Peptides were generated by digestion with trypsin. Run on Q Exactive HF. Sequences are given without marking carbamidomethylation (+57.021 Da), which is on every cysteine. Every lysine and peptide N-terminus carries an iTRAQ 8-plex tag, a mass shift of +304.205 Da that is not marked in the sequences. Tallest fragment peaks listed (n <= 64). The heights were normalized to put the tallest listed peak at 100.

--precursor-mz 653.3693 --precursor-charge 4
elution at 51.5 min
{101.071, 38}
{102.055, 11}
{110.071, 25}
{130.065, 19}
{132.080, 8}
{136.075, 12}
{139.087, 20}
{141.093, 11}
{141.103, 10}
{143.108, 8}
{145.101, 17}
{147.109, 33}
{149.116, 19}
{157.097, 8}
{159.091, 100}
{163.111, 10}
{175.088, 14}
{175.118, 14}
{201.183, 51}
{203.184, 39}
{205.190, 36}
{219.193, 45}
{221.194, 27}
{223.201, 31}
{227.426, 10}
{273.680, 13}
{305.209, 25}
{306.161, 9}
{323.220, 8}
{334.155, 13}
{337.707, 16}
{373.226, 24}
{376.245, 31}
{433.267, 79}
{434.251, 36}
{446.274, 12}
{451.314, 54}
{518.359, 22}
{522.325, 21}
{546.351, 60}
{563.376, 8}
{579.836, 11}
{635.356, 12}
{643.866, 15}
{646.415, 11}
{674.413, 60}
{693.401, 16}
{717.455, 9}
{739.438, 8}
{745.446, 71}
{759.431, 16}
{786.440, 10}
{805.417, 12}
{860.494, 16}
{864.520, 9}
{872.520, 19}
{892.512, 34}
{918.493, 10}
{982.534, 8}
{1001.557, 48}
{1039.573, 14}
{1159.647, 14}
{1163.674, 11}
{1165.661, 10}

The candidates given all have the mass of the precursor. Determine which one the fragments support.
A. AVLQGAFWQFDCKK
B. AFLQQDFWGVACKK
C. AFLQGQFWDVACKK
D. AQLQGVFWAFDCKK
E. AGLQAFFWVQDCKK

The peptide is AGLQAFFWVQDCKK (E). Matched b and y ions stand at 4 for A, 4 for B, 3 for C, 5 for D and 13 for E.

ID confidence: high
Peak identities: 451.314 is y1, 522.325 is y3^2+, 579.836 is y4^2+, 643.866 is y5^2+, 693.401 is y6^2+, 786.440 is y7^2+, 376.245 is b1, 433.267 is b2, 546.351 is b3, 674.413 is b4, 745.446 is b5, 892.512 is b6, 1039.573 is b7, 635.356 is y5-17^2+, 518.359 is a3, 646.415 is a4, 717.455 is a5, 864.520 is a6, 334.155 is int(FW), 101.071 is Q immonium, 159.091 is W immonium, 305.209 is intact tag